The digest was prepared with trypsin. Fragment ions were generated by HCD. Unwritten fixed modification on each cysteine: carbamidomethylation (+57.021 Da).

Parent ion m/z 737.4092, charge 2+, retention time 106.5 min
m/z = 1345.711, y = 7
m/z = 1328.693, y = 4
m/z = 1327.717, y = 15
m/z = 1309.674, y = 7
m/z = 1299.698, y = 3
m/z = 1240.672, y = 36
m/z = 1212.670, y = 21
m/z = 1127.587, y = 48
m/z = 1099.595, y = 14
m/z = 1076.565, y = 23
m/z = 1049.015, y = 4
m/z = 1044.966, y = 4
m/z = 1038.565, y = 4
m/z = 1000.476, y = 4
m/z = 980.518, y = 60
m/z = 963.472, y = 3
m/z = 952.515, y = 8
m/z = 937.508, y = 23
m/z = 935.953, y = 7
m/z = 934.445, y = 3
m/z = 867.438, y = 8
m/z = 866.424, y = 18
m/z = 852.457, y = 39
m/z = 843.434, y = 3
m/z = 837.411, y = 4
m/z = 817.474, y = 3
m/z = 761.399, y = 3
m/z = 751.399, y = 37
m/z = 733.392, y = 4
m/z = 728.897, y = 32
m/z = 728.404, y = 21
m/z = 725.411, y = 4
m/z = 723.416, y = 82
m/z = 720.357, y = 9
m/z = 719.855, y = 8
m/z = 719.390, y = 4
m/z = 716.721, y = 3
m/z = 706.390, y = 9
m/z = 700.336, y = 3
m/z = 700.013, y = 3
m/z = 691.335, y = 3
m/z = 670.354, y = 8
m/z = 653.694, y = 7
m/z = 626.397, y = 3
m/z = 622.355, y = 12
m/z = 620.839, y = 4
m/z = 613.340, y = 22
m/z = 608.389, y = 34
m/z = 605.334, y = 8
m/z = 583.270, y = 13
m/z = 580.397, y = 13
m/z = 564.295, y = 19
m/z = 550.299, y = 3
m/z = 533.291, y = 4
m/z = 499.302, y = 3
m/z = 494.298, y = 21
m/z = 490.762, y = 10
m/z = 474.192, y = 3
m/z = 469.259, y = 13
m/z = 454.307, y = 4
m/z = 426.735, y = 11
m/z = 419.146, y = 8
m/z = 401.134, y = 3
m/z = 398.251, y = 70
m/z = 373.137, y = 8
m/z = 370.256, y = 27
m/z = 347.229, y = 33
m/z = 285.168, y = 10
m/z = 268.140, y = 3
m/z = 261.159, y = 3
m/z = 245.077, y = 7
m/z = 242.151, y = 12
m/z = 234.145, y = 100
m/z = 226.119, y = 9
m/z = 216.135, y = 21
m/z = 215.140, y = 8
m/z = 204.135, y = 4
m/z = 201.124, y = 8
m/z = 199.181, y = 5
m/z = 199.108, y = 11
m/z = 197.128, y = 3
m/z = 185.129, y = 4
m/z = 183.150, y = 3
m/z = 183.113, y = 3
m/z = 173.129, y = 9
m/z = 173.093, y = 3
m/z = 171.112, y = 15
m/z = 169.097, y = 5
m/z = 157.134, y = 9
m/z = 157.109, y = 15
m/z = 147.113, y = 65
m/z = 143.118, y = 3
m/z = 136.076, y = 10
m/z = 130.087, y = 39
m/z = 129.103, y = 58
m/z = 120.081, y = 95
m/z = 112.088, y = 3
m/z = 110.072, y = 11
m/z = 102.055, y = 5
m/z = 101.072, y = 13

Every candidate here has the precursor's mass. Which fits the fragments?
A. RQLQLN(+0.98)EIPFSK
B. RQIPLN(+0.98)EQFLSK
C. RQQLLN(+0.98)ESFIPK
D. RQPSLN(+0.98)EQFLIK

The answer is B, RQIPLN(+0.98)EQFLSK.

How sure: 0.99
Assignments: y1 = 147.113, y2 = 234.145, y3 = 347.229, y4 = 494.298, y5 = 622.355, y6 = 751.399, y7 = 866.424, y9 = 1076.565, b2 = 285.168, b3 = 398.251, b5 = 608.389, b6 = 723.416, b7 = 852.457, b7^2+ = 426.735, b8 = 980.518, b8^2+ = 490.762, b9 = 1127.587, b9^2+ = 564.295, b10 = 1240.672, b10^2+ = 620.839, y1-H2O = 129.103, y1-NH3 = 130.087, y2-H2O = 216.135, y5-NH3 = 605.334, y6-H2O = 733.392, y11-H2O = 1299.698, b2-NH3 = 268.140, b6-NH3 = 706.390, a3 = 370.256, a5 = 580.397, a9 = 1099.595, a10 = 1212.670, p-H2O^2+ = 728.404, p-NH3^2+ = 728.897, internal-LS-CO = 173.129, internal-LS-H2O = 183.113, internal-LS = 201.124, internal-QI = 242.151, internal-N(+0.98)E = 245.077, internal-FL = 261.159, internal-N(+0.98)EQ = 373.137, internal-PLN(+0.98)EQ = 583.270, imm Q = 101.072, imm E = 102.055, imm R-NH3 = 112.088, imm F = 120.081